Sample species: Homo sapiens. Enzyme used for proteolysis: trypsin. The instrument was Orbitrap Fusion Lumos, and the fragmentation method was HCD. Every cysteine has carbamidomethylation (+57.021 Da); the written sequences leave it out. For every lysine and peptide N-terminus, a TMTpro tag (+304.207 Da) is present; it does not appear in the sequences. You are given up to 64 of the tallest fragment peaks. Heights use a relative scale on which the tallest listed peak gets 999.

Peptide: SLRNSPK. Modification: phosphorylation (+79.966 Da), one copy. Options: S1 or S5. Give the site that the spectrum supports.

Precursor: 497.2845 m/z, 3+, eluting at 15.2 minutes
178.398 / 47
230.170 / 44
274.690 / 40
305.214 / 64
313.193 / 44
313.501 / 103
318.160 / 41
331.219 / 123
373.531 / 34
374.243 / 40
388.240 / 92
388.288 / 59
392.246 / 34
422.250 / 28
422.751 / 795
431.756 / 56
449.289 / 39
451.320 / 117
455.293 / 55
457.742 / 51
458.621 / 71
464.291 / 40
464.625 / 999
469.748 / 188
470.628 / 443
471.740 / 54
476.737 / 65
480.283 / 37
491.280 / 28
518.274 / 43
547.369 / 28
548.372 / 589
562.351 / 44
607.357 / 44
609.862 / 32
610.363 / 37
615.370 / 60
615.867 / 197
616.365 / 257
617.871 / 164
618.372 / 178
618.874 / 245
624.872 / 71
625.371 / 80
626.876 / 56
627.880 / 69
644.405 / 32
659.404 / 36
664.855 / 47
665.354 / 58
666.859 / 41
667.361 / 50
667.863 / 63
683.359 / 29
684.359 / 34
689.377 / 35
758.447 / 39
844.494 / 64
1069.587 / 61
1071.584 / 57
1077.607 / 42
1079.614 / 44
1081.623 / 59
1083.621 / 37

S5 bears the modification, and the peptide is SLRNS[Phospho]PK. The fragment evidence, b(3)^2 at 331.219, b(4)^2 at 388.240 and b(1) at 392.246, agrees with S5 but not with S1.

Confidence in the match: confident, 98%
Assigned peaks:
464.625	prec-H3PO4^3
422.751	b(5)-H3PO4^2
548.372	y(2)
331.219	b(3)^2
451.320	y(1)
388.240	b(4)^2
305.214	whole tag
844.494	b(5)-H3PO4
471.740	b(5)^2
274.690	y(2)^2
758.447	b(4)-NH3
392.246	b(1)
644.405	b(3)-NH3
491.280	prec-H2O^3